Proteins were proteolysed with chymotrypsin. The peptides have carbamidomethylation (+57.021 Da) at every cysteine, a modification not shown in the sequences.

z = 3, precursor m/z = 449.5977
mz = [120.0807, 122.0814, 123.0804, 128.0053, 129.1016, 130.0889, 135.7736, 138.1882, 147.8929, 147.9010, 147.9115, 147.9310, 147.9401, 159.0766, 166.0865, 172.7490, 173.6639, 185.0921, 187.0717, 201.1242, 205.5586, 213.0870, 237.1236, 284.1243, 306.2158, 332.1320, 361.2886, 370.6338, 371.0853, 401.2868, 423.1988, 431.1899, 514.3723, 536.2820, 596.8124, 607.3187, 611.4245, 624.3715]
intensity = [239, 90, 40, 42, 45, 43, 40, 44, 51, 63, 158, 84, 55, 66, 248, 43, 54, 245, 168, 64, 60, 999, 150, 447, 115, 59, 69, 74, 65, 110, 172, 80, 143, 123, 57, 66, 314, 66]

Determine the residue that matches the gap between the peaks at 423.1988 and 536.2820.
Subtraction gives 113.0832, which matches the residue mass of leucine or isoleucine (L/I) (113.0841).

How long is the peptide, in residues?
The peptide has 12 residues.

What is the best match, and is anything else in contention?
* DIHGLAEPIRLL, probability 99%

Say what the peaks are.
y3 at 401.29 | y4 at 514.37 | y5 at 611.42 | y5 2+ at 306.22 | b4 at 423.20 | b5 at 536.28 | b6 at 607.32 | a2 at 201.12